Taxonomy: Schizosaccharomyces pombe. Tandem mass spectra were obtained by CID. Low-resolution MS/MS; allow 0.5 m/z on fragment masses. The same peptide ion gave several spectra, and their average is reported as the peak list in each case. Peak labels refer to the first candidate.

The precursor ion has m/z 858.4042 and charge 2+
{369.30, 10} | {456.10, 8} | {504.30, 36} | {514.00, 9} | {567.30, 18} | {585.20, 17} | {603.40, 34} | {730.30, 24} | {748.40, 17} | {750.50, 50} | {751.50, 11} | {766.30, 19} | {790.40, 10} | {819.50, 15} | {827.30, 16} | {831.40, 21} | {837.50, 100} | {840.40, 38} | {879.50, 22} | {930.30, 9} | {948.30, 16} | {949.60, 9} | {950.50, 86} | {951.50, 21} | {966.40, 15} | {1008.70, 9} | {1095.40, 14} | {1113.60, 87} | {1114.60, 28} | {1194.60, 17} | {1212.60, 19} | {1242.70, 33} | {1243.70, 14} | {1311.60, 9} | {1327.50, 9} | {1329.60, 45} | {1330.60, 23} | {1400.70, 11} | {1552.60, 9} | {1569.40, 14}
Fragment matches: y4 at 504.30 | y5 +V at 603.40 | y6 +F at 750.50 | y7 +S at 837.50 | y8 +I at 950.50 | y9 +Y at 1113.60 | y10 +E at 1242.70 | y11 +S at 1329.60 | y12 +A at 1400.70 | b7 at 766.30 | b8 +I at 879.50 | b9 +S at 966.40 | b11 +FV at 1212.60 | b12 +D at 1327.50 | y7-H2O at 819.50 | b4-H2O at 369.30 | b5-H2O at 456.10 | b6-H2O at 585.20 | b7-H2O at 748.40 | b11-H2O at 1194.60 | y6 iso1 at 751.50 | y8 iso1 at 951.50 | y9 iso1 at 1114.60 | y10 iso1 at 1243.70 | y11 iso1 at 1330.60
Putative IDs: {"EDAASEYISFVDELK": 0.99}
Modifications: none | Calculated monoisotopic mass: 1714.7938 Da | Bonds covered: 10 of 14 | Source protein: Putative acyl-CoA-binding protein (SPBC1539.06, Q9Y7Z3) | Position in protein: 67-81